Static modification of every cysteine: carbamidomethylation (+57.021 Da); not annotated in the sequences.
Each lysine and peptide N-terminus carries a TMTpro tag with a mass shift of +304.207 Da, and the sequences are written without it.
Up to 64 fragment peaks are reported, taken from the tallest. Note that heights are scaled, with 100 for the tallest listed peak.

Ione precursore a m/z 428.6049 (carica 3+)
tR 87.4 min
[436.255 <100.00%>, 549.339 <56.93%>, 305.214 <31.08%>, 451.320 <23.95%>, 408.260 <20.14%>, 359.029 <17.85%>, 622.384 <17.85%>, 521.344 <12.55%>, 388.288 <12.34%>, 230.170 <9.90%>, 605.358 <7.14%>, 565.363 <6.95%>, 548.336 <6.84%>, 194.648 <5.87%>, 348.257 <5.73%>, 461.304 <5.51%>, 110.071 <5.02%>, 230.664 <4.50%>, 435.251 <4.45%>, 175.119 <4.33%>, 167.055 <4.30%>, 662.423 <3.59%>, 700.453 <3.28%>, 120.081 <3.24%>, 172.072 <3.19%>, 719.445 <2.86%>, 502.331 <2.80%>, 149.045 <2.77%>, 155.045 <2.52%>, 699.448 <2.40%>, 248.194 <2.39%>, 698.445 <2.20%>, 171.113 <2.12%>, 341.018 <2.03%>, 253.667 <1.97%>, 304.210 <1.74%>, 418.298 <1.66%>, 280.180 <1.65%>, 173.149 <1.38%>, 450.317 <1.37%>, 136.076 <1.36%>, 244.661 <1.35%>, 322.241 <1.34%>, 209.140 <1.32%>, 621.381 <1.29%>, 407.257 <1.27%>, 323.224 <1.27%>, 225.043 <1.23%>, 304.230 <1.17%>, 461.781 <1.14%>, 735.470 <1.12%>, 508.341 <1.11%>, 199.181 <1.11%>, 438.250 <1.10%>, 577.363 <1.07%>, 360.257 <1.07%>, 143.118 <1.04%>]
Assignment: MLGGLGK, low; or MLGLGGK, very low
Two adjacent residues could be the other way round.
Interpreted peaks for the leading candidate: 436.26 = b1 | 549.34 = b2 | 305.21 = intact tag | 451.32 = y1 | 408.26 = a1 | 521.34 = a2 | 171.11 = int. LG | 735.47 = y5 | 508.34 = y2 | 143.12 = int. LG-CO

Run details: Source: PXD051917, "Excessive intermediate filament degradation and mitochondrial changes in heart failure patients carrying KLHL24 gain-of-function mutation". The biological material was derived from Homo sapiens. Cardiomyocytes were lysed in SDS, reduced, alkylated, digested with trypsin, labelled with TMTpro, pooled and split into 20 high-pH fractions. FFPE heart tissue was digested label-free. Both were run on nanoLC C18 with Orbitrap Exploris 480 DDA. Proteins were cut into peptides with trypsin. Mass spectrometer: Orbitrap Exploris 480. Fragmentation method: HCD.